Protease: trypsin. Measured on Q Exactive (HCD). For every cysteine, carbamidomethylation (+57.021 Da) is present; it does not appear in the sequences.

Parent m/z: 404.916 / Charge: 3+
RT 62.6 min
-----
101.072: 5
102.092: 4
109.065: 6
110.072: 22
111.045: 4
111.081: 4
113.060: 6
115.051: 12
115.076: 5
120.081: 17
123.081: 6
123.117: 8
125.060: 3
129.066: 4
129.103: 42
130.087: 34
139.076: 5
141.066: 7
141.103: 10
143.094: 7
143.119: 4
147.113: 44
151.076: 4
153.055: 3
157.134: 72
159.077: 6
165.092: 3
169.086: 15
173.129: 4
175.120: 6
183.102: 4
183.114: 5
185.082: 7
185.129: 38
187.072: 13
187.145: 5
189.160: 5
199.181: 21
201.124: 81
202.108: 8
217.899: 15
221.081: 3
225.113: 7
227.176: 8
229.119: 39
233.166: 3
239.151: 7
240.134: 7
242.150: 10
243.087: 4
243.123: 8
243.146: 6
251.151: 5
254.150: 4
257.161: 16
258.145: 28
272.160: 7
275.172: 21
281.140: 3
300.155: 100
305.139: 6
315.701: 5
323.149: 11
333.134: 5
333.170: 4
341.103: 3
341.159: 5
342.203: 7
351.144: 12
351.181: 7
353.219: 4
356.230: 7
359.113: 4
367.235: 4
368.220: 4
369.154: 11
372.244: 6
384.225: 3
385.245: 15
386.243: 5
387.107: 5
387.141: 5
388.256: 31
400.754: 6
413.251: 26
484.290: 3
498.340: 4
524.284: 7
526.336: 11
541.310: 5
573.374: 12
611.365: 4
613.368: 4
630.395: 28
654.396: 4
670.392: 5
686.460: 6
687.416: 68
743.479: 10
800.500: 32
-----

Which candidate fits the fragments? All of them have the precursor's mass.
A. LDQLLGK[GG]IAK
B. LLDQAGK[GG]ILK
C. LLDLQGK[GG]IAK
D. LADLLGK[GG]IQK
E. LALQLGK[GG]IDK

(D)
How many b and y ions does each candidate match? 7 for A, 6 for B, 6 for C, 10 for D and 2 for E.

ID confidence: 99%
Fragment ions:
y1: 147.113
y2: 275.172
y3: 388.256
y4: 630.395
y4 2+: 315.701
y5: 687.416
y6: 800.500
y6 2+: 400.754
b2: 185.129
b3: 300.155
y1-H2O: 129.103
y1-NH3: 130.087
y2-H2O: 257.161
y2-NH3: 258.145
y4-NH3: 613.368
y5-NH3: 670.392
a2: 157.134
a3: 272.160
int. AD-CO: 159.077
int. AD: 187.072
int. LL-CO: 199.181
int. DL-CO: 201.124
int. LL: 227.176
int. DL: 229.119
int. IQ: 242.150
int. DLL: 342.203
int. K[GG]I: 356.230
int. LGK[GG]: 413.251
int. K[GG]IQ: 484.290
int. LLGK[GG]: 526.336
int. GK[GG]IQ: 541.310
imm. Q: 101.072